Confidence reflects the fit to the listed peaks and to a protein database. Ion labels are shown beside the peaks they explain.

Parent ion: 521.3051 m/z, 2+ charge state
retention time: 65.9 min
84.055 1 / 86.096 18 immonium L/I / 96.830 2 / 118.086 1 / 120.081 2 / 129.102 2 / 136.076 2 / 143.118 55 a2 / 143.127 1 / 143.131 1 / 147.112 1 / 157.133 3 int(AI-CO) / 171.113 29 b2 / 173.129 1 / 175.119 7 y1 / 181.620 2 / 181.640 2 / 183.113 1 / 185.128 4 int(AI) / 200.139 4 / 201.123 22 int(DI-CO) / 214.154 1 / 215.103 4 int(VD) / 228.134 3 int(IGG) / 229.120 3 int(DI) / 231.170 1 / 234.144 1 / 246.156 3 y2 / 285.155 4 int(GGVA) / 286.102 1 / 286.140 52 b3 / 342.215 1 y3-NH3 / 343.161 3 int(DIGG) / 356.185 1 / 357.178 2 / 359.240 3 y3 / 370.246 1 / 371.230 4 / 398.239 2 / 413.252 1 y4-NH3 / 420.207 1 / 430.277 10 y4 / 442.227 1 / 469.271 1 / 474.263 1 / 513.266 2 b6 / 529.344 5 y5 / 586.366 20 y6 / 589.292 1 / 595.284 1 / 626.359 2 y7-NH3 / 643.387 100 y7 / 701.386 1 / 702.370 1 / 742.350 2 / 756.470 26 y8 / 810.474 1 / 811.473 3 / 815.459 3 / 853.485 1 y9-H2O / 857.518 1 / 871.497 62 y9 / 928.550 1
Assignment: AVDIGGVAIAR
Certainty: 0.99
Molecular formula: C45H80N14O14; Theoretical neutral mass: 1040.5978 Da; Bond coverage: 9 of 10; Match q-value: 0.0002; Neutral mass: 1040.596 Da; Specificity: one end was not made by the enzyme

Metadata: Organism of origin: Arabidopsis thaliana. The sample: genotype: DCS2 overexpression (YFP tag); treatment: immunoprecipitation bait DCS2 (YFP tag). Protease for the digest: trypsin. The measurements used Orbitrap Fusion as the mass spectrometer and HCD for fragmentation.